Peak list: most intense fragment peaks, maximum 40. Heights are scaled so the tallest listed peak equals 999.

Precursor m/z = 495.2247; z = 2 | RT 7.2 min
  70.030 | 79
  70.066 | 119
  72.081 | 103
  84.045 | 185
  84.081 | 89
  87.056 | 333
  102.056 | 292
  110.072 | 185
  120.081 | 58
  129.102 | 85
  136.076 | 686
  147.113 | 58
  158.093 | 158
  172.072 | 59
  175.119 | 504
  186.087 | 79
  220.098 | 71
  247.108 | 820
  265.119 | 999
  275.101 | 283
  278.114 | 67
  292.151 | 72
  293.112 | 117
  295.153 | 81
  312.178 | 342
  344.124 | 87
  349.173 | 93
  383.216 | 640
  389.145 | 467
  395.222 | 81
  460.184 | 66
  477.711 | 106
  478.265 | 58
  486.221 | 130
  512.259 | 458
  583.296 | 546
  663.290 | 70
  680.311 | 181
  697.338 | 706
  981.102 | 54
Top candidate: EYNAEAHR, almost certain
Modifications: none
Molecular formula: C41H60N14O15
Calculated mass: 988.4363 Da
Precursor mass error: -1.4 ppm
Matched intensity: 79%
Bonds covered: 6 of 7
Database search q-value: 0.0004
Observed mass: 988.435 Da
Residues whose order the peaks leave open: E1-Y2
Labelled peaks: 175.119: y1 +R | 312.178: y2 +H | 383.216: y3 +A | 512.259: y4 +E | 583.296: y5 +A | 292.151: y5(2+) | 697.338: y6 +N | 349.173: y6(2+) | 293.112: b2 +EY | 158.093: y1-NH3 | 295.153: y2-NH3 | 680.311: y6-NH3 | 275.101: b2-H2O | 389.145: b3-H2O | 460.184: b4-H2O | 102.056: a1 | 265.119: a2 | 486.221: precursor-H2O(2+) | 186.087: NA internal | 278.114: YN internal | 84.045: immonium E-H2O | 87.056: immonium N | 110.072: immonium H | 136.076: immonium Y

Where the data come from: Proteolysis: trypsin. These are HCD spectra.